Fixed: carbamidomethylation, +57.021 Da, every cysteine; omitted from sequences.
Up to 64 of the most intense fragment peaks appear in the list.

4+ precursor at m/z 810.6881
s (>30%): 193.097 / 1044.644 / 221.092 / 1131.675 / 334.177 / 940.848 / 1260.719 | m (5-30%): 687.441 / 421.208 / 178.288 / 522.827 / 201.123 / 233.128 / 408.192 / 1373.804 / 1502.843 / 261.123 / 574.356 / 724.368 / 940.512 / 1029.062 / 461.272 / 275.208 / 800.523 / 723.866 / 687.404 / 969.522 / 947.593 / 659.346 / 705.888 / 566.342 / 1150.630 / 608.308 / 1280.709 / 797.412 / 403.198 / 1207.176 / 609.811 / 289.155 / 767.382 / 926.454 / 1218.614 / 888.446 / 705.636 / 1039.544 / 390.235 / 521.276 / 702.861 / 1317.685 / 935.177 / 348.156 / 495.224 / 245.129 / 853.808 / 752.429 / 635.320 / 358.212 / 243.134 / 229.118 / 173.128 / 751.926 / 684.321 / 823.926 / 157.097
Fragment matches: 193.097 a2, 1044.644 y9, 221.092 b2, 1131.675 y10, 334.177 b3, 940.848 y25^3+ 13C, 1260.719 y11, 687.441 y6, 421.208 b4, 522.827 y9^2+, 201.123 int. LS, 233.128 int. PY-CO, 408.192 int. PYF, 1373.804 y12, 1502.843 y13, 261.123 int. PY, 574.356 y5, 940.512 y25^3+, 1029.062 y19^2+, 461.272 y4, 275.208 y2, 800.523 y7, 687.404 y12^2+, 969.522 y26^3+, 947.593 y8, 566.342 y10^2+, 403.198 b4-H2O, 390.235 y3, 521.276 int. PYFI, 348.156 int. SPY, 495.224 int. SPYF, 245.129 int. PF, 853.808 y23^3+, 752.429 y13^2+ 13C, 635.320 int. PYFIN, 358.212 int. PFI, 243.134 int. EL, 229.118 int. VE, 173.128 int. LS-CO, 751.926 y13^2+
Top hit: GYLSPYFINKPETGAVELESPFILLADKK - 99%
Formula: C153H235N33O44 | Monoisotopic mass: 3238.7166 Da | Error: +2.1 ppm | Bonds covered: 17 of 28 | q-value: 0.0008

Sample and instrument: Organism: Escherichia coli. Sample conditions: run type: fraction series; strain: K12; material: affinity pull-down eluate from cell lysate; genotype: SPA-tagged nusG; treatment: anti-FLAG pull-down, bait NusG; extract: sulfo-SDA crosslinked tryptic peptides, peptide size exclusion fraction; fraction: SEC fraction 05. The digest was prepared with trypsin. Instrument for these spectra: Orbitrap Fusion Lumos.